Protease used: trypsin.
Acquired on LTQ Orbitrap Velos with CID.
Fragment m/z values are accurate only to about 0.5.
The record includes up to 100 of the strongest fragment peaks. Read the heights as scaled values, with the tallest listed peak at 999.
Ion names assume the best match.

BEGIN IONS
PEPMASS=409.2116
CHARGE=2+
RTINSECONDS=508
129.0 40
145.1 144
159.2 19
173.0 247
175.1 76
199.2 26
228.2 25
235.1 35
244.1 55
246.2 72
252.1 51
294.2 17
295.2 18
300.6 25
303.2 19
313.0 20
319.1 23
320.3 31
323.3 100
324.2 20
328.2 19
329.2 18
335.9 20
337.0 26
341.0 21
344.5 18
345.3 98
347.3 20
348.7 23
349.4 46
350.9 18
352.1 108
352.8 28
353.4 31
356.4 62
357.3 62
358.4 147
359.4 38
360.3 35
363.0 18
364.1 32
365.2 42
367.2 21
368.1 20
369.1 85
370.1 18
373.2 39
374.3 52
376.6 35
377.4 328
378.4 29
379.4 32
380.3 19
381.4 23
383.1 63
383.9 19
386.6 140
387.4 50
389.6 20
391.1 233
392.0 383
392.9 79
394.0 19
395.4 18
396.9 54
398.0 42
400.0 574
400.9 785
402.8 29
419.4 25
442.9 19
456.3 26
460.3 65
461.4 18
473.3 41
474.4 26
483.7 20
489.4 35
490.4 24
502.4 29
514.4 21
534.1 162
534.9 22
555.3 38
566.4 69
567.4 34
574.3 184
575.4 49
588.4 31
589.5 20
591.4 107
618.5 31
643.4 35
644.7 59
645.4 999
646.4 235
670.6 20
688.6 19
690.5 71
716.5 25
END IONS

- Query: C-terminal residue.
  R (arginine).

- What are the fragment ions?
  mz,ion
645.4,y6
400.0,parent-H2O^2
173.0,b2
646.4,y6 M+1
574.3,y5
145.1,a2
323.3,y6^2
345.3,y3
175.1,y1
246.2,y2
460.3,y4
244.1,b3
575.4,y5 M+1
473.3,b5
555.3,b6-NH3
643.4,b7
716.5,y7
228.2,y2-H2O
461.4,y4 M+1

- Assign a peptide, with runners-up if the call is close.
  TAANDVAR [99%]

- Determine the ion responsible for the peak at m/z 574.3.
  m/z 574.3: y5, the last 5 residues (NDVAR), charge 1+.

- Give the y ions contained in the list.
  y1, y2, y3, y4, y5, y6 and y7.